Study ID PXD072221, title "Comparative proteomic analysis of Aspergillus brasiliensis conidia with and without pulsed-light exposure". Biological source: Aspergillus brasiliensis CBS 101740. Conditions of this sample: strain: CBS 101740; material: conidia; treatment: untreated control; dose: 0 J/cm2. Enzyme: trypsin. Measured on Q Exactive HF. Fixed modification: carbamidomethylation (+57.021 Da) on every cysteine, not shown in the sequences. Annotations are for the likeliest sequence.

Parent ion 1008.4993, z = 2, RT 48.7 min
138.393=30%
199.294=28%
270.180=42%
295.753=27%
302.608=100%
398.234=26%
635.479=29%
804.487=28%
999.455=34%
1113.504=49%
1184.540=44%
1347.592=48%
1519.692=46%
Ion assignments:
ion	m/z
y10	1113.504
y12	1347.592
y14	1519.692
y11	1184.540
b3	270.180
y9	999.455
Suggested sequence: IGVVQTAYANGSSTDYIEK [good]
Modified residues: none
Formula: C88H138N22O32
Monoisotopic mass: 2014.9848 Da
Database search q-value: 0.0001
Source protein: Phosphoacetylglucosamine mutase (ASPBRDRAFT_629961, A0A1L9UG57)
Taxon: Aspergillus brasiliensis
Observed mass: 2014.984 Da
Residues whose order the peaks leave open: I1-V3, V4-Q5, T6-A7, G11-K19